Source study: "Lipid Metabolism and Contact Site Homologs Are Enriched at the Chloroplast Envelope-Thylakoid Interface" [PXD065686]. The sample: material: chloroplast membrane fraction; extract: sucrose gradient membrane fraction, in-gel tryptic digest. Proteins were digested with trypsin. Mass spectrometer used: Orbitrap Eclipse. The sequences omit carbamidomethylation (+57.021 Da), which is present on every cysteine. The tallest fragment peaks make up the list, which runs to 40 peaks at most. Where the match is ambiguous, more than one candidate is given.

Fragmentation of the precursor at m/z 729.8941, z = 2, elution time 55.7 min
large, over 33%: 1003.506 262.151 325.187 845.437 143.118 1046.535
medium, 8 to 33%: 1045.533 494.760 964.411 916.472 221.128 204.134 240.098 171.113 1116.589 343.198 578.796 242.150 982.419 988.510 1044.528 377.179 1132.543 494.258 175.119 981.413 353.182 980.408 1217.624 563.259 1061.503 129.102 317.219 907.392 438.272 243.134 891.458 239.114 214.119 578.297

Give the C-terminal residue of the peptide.
Lysine, symbol K.

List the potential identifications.
* AVATISAGNDELIGK	very high

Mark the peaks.
1003.506: y10
325.187: b4-H2O
845.437: y8
143.118: a2
916.472: y9
204.134: y2
171.113: b2
1116.589: y11
343.198: b4
242.150: b3
129.102: y1-H2O
317.219: y3
438.272: b5-H2O
243.134: EL internal

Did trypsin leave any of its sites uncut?
No missed sites.

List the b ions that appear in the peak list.
b2, b3 and b4.